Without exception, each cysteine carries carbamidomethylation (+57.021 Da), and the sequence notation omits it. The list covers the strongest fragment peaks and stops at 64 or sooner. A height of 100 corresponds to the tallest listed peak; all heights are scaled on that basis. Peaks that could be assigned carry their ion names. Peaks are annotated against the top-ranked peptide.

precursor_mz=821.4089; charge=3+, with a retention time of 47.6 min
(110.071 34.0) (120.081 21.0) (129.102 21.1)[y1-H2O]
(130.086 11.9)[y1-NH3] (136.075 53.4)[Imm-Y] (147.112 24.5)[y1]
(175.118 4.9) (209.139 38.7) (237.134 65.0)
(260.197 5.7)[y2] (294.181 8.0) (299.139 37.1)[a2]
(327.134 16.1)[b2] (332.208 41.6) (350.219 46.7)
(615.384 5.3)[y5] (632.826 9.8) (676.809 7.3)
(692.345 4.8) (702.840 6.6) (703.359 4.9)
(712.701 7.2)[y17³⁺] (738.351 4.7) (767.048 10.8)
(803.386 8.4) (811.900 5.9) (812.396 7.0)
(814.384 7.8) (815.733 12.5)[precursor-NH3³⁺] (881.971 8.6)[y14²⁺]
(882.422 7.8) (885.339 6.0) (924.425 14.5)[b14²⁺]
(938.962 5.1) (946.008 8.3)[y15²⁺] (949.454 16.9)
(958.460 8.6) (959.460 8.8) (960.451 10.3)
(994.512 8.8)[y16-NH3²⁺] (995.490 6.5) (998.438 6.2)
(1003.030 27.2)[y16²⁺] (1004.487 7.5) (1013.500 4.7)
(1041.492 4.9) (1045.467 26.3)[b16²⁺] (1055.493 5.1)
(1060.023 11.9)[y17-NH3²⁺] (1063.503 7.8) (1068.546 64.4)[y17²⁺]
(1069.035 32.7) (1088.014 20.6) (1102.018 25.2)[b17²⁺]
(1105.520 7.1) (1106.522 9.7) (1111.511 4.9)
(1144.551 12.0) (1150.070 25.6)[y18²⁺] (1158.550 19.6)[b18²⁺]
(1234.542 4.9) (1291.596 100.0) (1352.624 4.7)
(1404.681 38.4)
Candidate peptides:
1. YYMNQVEETRYRVDQNLLK: 0.99
Error: -0.5 ppm; Intensity explained: 39%; Bond coverage: 9 of 18; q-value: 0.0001; Source protein: Thimet oligopeptidase (Thop1, Q8C1A5); Location: 339-357; Organism: Mus musculus; Observed mass: 2461.205 Da; Stretches of unproven order: V6-D14, Q15-N16

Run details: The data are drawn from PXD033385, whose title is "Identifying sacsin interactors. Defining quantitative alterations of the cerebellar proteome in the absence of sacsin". Species listed for the study: Homo sapiens and Mus musculus. The sample: strain: C57BL/6; material: cerebellum; genotype: wild type; extract: whole tissue lysate (8 M urea); method: Orbitrap Exploris 480. The peptides come from proteins digested with trypsin. The peptide ions were fragmented by HCD.